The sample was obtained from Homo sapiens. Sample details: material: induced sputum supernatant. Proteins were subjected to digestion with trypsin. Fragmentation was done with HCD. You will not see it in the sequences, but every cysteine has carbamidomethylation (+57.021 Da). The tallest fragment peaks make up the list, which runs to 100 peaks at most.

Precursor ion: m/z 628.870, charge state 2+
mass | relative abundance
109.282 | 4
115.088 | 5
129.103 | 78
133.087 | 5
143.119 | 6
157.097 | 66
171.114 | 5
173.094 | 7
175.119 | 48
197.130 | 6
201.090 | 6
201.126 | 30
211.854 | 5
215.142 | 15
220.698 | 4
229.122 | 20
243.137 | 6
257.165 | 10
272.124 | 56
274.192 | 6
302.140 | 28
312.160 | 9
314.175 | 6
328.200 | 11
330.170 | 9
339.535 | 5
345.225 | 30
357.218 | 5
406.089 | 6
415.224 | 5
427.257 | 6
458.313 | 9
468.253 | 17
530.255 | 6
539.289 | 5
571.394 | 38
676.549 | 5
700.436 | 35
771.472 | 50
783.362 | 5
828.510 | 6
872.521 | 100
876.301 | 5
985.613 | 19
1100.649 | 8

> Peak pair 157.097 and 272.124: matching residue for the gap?
The gap comes to 115.027. The residue that fits is aspartate (D), residue mass 115.027.

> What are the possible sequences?
1. (+43.01)-LDITAEILAVR, 90%

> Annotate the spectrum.
129.103: a1
143.119: int AV-CO
157.097: b1
171.114: int AV
175.119: y1
257.165: y2-NH3
272.124: b2
274.192: y2
328.200: y3-NH3
345.225: y3
357.218: a3
427.257: int AEIL
458.313: y4
539.289: b5-H2O
571.394: y5
700.436: y6
771.472: y7
872.521: y8
985.613: y9

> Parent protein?
BPI fold-containing family A member 1 (BPIFA1, Q9NP55), residues 157 to 167.

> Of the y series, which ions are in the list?
y1, y2, y3, y4, y5, y6, y7, y8 and y9.